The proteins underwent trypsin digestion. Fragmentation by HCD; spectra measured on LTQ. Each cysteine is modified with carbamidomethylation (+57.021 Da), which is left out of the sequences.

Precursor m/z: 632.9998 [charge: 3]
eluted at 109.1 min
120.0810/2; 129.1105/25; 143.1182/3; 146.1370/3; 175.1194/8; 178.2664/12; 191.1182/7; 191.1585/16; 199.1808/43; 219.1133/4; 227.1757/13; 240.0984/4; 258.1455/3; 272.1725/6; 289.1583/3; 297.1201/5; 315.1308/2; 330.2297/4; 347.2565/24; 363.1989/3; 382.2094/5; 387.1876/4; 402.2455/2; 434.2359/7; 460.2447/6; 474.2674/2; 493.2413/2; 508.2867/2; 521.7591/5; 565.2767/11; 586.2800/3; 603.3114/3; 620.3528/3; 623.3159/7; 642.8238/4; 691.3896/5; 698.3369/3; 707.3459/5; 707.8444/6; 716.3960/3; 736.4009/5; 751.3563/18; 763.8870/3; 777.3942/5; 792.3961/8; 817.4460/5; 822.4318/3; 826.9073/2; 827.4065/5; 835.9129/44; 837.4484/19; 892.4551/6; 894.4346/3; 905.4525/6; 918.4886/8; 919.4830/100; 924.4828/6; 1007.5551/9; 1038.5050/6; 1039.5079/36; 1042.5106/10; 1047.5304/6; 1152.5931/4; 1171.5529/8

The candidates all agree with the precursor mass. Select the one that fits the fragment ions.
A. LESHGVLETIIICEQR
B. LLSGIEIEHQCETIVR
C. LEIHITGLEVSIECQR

B, sequence LLSGIEIEHQCETIVR. Matching the b and y ions to the spectrum gives 4 for A, 14 for B and 2 for C.

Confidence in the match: very strong
Annotation:
175.1194,y1
199.1808,a2
227.1757,b2
258.1455,int. LSG
387.1876,int. SGIE
521.7591,y8^2+
586.2800,y9^2+
642.8238,y10^2+
698.3369,y11-H2O^2+
707.3459,y11^2+
707.8444,y11^2+ iso1
763.8870,y12^2+
777.3942,y6
792.3961,y13^2+
826.9073,y14-H2O^2+
827.4065,y14-NH3^2+
835.9129,y14^2+
892.4551,y15^2+
905.4525,y7
1042.5106,y8
1171.5529,y9